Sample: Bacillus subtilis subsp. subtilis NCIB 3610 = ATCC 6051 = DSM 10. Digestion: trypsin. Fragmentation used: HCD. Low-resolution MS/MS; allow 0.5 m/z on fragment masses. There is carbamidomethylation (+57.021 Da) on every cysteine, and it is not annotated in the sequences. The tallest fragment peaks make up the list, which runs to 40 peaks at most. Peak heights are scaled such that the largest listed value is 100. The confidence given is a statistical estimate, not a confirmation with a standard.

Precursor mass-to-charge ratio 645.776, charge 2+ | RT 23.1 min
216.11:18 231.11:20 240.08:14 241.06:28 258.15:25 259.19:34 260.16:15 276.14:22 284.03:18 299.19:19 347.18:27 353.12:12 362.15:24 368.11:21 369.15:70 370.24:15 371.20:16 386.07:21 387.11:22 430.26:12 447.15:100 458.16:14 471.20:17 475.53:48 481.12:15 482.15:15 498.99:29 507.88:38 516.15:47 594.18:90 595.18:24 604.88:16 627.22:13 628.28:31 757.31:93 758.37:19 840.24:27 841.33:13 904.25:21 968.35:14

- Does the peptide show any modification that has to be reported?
  Yes, the peptide carries oxidation on M4.

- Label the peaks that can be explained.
  y4 = 447.15; y6 = 757.31; y5 = 594.18; b3-H2O = 369.15; b4-H2O = 516.15; y8-H2O^2+ = 507.88; b2 = 259.19; b2-H2O = 241.06; y2-H2O = 258.15; y5 isotope = 595.18; b3 = 387.11; y2 = 276.14; y7 = 904.25; a2 = 231.11; y6 isotope = 758.37; b3-H2O isotope = 370.24; y4-NH3 = 430.26

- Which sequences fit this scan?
  * EEQM[Oxidation]YFGNTR | confident

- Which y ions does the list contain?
  y2, y4, y5, y6 and y7.

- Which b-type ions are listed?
  b2 and b3.